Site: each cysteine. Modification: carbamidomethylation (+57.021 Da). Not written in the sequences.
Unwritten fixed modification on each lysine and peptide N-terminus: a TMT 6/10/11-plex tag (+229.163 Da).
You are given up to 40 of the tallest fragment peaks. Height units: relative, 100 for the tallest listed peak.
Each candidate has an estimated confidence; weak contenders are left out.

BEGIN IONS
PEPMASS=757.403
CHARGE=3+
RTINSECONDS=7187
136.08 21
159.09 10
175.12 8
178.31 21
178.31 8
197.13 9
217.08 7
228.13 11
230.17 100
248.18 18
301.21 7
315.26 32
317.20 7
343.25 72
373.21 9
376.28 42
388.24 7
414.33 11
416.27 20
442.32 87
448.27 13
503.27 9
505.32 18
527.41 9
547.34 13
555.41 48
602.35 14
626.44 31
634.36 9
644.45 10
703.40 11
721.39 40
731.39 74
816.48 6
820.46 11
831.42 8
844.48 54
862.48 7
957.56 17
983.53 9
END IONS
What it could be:
1) SVWELLNSEYVSEEK (0.99)
PTMs: only the fixed ones
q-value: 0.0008
From protein: Epiplakin (Eppk1, Q8R0W0)
Protein's organism: Mus musculus
Neutral mass: 2269.187 Da
Order not fixed by the main ion series: N7-E9
Assigned peaks:
136.08,Imm-Y
159.09,Imm-W
230.17,whole tag
317.20,b1
376.28,y1
416.27,b2
505.32,y2
602.35,b3
634.36,y3
703.40,a4
721.39,y4
731.39,b4
816.48,a5
820.46,y5
844.48,b5
957.56,b6
983.53,y6

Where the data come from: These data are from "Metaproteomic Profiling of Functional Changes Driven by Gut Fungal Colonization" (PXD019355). Taxon: Mus musculus. Sample details: material: jejunal tissue. Proteolytic enzyme: trypsin. The instrument was Orbitrap Fusion Lumos, and the fragmentation method was HCD.